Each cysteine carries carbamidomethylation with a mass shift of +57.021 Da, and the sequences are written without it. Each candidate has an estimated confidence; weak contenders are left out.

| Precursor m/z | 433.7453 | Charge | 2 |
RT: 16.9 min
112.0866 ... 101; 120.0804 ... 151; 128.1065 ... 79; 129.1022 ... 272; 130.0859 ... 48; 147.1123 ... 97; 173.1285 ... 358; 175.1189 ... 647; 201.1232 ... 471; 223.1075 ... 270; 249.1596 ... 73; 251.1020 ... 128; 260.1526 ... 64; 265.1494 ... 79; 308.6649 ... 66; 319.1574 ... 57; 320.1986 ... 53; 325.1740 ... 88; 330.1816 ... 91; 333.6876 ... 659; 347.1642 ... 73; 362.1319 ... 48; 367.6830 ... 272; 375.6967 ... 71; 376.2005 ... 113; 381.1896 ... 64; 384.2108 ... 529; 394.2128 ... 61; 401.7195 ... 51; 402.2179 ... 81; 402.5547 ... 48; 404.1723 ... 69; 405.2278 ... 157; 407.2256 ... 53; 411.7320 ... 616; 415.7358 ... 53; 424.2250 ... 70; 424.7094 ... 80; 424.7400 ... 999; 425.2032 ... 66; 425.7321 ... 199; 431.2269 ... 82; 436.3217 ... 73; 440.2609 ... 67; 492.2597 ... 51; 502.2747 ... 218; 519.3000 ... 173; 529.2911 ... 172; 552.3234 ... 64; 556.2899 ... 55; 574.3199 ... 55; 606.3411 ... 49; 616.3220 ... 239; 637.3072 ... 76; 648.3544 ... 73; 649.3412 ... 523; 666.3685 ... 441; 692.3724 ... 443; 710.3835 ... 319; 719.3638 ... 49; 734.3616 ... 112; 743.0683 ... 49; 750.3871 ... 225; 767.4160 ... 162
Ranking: {"VTFSTRR": "85%"}
Calculated mass: 865.4770 Da
Intensity explained: 58%
Peaks accounted for: 112.0866 R-NH3 immonium | 120.0804 F immonium | 173.1285 a2 | 175.1189 y1 | 201.1232 b2 | 260.1526 y4 2+ | 320.1986 a3 | 325.1740 y5-NH3 2+ | 330.1816 b3-H2O | 333.6876 y5 2+ | 375.6967 y6-NH3 2+ | 384.2108 y6 2+ | 424.7400 p-H2O 2+ | 492.2597 FSTR internal | 502.2747 y4-NH3 | 519.3000 y4 | 648.3544 y5-H2O | 649.3412 y5-NH3 | 666.3685 y5 | 692.3724 b6 | 750.3871 y6-NH3 | 767.4160 y6

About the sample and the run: Recorded for this sample: run type: standard. Fragmentation mode: HCD. Source: synthetic peptides.